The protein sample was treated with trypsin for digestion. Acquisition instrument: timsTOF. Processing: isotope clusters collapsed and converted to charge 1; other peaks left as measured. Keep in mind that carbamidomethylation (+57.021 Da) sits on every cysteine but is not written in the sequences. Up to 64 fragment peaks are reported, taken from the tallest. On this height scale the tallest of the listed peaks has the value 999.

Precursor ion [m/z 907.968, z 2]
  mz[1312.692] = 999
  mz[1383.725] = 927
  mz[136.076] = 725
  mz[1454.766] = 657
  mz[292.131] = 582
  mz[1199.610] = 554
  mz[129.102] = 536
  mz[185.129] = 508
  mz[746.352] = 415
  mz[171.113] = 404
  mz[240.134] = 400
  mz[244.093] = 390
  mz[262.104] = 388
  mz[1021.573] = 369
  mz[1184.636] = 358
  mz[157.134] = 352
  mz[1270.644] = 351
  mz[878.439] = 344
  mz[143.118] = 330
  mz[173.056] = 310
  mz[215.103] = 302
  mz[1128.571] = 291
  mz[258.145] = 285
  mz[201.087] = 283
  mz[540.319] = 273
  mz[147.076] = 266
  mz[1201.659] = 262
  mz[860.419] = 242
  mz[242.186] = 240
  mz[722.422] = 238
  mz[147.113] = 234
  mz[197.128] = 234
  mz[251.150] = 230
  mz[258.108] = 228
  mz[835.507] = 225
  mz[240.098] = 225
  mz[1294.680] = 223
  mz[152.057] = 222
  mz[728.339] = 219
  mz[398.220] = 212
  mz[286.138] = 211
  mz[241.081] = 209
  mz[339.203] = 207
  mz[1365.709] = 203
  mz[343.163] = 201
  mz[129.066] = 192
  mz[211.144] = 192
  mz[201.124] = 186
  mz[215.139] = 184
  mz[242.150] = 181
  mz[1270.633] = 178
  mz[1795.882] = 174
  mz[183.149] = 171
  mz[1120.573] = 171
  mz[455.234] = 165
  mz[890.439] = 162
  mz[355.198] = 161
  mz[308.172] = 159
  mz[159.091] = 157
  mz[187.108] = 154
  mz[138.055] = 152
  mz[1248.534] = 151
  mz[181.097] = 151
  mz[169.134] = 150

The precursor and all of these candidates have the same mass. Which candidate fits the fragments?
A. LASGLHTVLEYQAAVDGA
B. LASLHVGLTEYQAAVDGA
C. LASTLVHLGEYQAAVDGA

Selected: C, LASTLVHLGEYQAAVDGA.

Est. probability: 99%
Labelled peaks: 147.076 -> y2, 262.104 -> y3, 185.129 -> b2, 722.422 -> b7, 835.507 -> b8, 1021.573 -> b10, 1184.636 -> b11, 1312.692 -> b12, 1383.725 -> b13, 1454.766 -> b14, 129.066 -> y2-H2O, 244.093 -> y3-H2O, 343.163 -> y4-H2O, 355.198 -> b4-H2O, 1294.680 -> b12-H2O, 1365.709 -> b13-H2O, 157.134 -> a2, 242.150 -> internal AAV, 286.138 -> internal AVD, 308.172 -> internal HLG, 136.076 -> immonium Y